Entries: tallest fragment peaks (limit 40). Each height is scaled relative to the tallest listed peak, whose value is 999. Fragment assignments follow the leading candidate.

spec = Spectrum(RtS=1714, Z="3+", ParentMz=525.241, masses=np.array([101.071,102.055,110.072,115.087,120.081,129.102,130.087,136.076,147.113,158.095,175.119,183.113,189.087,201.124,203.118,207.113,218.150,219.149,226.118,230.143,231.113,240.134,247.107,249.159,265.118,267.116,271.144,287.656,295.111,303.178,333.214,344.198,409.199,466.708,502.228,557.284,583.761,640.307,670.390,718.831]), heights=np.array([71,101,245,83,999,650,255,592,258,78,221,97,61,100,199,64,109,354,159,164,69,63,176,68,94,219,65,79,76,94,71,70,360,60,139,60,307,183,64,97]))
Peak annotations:
- 120.081: imm F
- 136.076: imm Y
- 409.199: y7(2+)
- 583.761: y10(2+)
- 175.119: y1
- 267.116: a2
- 640.307: y11(2+)
- 230.143: y4(2+)
- 502.228: y9(2+)
- 102.055: imm E
- 303.178: y3
- 287.656: y5(2+)
- 158.095: y1-NH3
- 295.111: b2
- 344.198: b3-CH4SO
- 231.113: b2-CH4SO
- 466.708: y8(2+)
- 557.284: y5-NH3
Best match: M[Oxidation]FLYADNEDRAGR 0.99
Chemical formula: C66H100N20O23S
Calculated mass: 1572.6991 Da
Explained intensity: 53%
Protein: Vacuolar protein sorting-associated protein VTA1 homolog (VTA1, Q9NP79)
Position in protein: 97-109
Taxon: Homo sapiens

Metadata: The sample was sourced from Homo sapiens. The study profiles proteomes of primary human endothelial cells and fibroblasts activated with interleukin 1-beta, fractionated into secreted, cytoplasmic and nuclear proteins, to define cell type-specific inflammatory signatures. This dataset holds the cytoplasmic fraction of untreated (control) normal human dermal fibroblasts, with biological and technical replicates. Conditions of this sample: material: primary fibroblasts; treatment: untreated control; extract: cytoplasmic fraction; method: LC-MS/MS data-dependent, Q Exactive, label-free. Proteolysis was carried out with trypsin. Fragmentation type: HCD.